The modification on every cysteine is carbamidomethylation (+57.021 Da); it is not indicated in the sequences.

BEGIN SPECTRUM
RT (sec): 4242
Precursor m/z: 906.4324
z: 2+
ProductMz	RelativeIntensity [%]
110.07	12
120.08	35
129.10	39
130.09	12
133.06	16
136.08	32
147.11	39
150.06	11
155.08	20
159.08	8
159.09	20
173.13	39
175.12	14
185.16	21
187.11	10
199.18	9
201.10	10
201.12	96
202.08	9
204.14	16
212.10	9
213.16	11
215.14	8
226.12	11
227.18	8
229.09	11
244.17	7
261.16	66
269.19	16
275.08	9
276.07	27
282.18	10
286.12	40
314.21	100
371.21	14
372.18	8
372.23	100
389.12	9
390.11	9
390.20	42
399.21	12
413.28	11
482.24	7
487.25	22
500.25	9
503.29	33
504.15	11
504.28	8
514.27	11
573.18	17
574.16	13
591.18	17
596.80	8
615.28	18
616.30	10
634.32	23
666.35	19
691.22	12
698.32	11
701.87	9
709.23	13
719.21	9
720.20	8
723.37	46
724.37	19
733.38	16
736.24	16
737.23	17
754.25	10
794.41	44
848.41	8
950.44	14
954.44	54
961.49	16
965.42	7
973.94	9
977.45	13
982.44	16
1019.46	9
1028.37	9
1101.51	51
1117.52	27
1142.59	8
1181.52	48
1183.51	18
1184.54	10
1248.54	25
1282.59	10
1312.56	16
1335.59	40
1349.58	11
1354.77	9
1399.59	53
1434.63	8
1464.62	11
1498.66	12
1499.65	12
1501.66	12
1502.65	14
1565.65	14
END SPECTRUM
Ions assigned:
y1: 147.11
y3: 372.23
y4: 487.25
y5: 634.32
y6: 733.38
y7: 848.41
y8: 977.45
y10: 1181.52
y11: 1312.56
y12: 1399.59
y13: 1498.66
b2: 201.12
b3: 314.21
b4: 413.28
y1-H2O: 129.10
y1-NH3: 130.09
y10-CH4SO: 1117.52
y12-CH4SO: 1335.59
a2: 173.13
imm. F: 120.08
y13 M+1: 1499.65
Leading candidate: SLLVSMGM(+15.99)EDVFDPQK
How sure: 0.99
Chemical formula: C78H126N18O27S2
Calculated monoisotopic mass: 1810.8481 Da
Precursor error: +1.2 ppm
Explained intensity: 38%
Cleavages seen: 12 of 15
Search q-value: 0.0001
Observed mass: 1810.850 Da
Order not shown by the fragments: S1-L2, G7-M8, P14-Q15
Apparently also in the isolation window: DCNNSYPGMITDTM(+15.99)FCAGYLEGGK [z=3] - y2 204.14, y3 261.16, b2 276.07, b3 390.11, y4 390.20, y5 503.29, b4 504.15, b5 591.18, y6 666.35, y7 723.37, y8 794.41, y9 954.44, y10 1101.51, y11 1248.54, y12 1349.58, y13 1464.62

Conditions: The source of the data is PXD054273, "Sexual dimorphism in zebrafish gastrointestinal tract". This one is from Danio rerio. Recorded for this sample: material: gastrointestinal tract. Digestion enzyme: trypsin. Measured on Q Exactive HF (HCD).